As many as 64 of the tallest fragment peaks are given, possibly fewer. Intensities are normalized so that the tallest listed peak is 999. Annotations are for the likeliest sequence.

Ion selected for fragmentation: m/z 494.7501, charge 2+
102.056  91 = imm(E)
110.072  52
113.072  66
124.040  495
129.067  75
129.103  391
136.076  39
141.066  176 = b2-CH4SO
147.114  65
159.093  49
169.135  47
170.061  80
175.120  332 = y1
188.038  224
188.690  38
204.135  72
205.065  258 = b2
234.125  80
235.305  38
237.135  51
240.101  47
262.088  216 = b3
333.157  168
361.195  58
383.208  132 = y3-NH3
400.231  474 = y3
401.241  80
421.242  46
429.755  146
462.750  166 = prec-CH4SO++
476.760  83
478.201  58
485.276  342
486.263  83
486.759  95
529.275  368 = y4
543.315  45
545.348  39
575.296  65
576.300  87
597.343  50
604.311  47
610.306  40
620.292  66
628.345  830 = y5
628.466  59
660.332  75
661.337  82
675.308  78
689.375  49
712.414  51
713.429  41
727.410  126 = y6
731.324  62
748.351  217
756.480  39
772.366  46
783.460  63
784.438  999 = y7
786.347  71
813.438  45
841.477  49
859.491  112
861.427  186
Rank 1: GM(+15.99)GVVEPQR
ID confidence: confident
Other contenders: none found
Monoisotopic mass: 987.4808 Da
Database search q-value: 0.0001
Precursor neutral mass: 987.486 Da
Order taken from the database: G1-M2, P7-Q8

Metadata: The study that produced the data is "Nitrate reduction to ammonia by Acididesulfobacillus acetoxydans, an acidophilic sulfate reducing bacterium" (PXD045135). The material is from Acididesulfobacillus acetoxydans. Sample conditions: strain: DSM 29876; material: cells; medium: anoxic basal medium with glycerol and yeast extract; time: mid-exponential phase; treatment: nitrate as electron acceptor (20 mM nitrate). The protease here was trypsin. Instrument: Orbitrap Exploris 480; fragmentation: HCD.